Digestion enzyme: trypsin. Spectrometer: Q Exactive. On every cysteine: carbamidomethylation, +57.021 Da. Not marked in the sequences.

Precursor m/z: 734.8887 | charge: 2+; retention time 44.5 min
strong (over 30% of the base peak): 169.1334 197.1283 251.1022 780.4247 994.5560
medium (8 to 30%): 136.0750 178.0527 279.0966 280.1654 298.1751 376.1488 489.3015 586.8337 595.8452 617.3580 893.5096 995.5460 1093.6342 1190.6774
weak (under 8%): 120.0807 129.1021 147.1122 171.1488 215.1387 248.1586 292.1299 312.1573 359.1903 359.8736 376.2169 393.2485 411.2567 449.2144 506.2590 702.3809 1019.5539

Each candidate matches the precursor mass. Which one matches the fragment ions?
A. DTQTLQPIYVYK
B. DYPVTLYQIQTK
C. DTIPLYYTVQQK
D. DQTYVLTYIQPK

B
Count the b and y ions that match: 1 for A, 13 for B, 1 for C and 1 for D.

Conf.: 99%
Fragment matches: 147.1122 y1 | 248.1586 y2 | 376.2169 y3 | 489.3015 y4 | 617.3580 y5 | 780.4247 y6 | 893.5096 y7 | 994.5560 y8 | 1093.6342 y9 | 1190.6774 y10 | 595.8452 y10^2+ | 279.0966 b2 | 376.1488 b3 | 129.1021 y1-18 | 359.1903 y3-17 | 586.8337 y10-18^2+ | 251.1022 a2 | 169.1334 PV-28 internal | 197.1283 PV internal | 215.1387 TL internal | 280.1654 PVT-18 internal | 292.1299 YQ internal | 298.1751 PVT internal | 411.2567 PVTL internal | 506.2590 TLYQ internal | 702.3809 PVTLYQ internal | 136.0750 Imm-Y